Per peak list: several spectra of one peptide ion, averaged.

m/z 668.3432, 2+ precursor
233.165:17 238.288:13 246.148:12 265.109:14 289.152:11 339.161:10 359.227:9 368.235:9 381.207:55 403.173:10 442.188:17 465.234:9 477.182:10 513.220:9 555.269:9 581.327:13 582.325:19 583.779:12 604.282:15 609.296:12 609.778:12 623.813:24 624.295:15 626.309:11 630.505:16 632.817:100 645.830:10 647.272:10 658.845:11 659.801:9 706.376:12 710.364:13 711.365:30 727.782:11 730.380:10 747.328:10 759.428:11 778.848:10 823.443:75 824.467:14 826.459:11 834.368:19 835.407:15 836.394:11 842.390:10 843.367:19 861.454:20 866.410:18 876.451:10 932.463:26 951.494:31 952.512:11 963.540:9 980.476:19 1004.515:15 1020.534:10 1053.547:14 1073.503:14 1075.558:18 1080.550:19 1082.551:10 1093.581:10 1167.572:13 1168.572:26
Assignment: APSEQLESIFSK (confidence 99%)
Modified residues: none
Bonds covered: 9 of 11
Ion assignments: 632.817 -> y11 2+ | 823.443 -> y7 | 381.207 -> y3 | 951.494 -> y8 | 623.813 -> y11-H2O 2+ | 1080.550 -> y9 | 442.188 -> internal PSEQ | 624.295 -> y11-NH3 2+ | 710.364 -> y6 | 581.327 -> y5 | 1167.572 -> y10 | 609.296 -> b6-NH3 | 626.309 -> b6 | 952.512 -> y8 13C | 842.390 -> b8 | 513.220 -> b5 | 555.269 -> internal PSEQL

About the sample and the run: The sample comes from Zea mays. The method of fragmentation was CID.